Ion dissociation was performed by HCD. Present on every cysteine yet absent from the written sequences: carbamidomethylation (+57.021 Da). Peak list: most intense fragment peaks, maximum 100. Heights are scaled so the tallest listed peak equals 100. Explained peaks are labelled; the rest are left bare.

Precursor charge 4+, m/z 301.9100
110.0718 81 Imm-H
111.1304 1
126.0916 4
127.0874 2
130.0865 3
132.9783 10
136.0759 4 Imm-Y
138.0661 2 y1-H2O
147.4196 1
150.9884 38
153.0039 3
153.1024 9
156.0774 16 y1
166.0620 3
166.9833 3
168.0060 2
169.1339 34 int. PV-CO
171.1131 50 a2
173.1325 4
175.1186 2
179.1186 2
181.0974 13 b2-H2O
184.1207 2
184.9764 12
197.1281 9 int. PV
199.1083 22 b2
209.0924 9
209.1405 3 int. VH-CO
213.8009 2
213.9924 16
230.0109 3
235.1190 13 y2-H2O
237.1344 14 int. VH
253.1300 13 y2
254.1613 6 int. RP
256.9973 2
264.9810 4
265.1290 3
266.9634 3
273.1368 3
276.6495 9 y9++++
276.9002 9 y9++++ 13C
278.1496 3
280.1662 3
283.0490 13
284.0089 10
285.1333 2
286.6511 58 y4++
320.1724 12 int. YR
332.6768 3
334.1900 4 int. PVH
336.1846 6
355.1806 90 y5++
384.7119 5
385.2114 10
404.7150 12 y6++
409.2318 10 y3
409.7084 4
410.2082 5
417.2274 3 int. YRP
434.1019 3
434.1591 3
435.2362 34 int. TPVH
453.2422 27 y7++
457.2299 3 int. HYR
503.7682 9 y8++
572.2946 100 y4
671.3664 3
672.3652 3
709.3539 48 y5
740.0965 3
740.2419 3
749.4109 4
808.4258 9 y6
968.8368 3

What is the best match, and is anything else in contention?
{"TPTPVHYRPH": "99%"}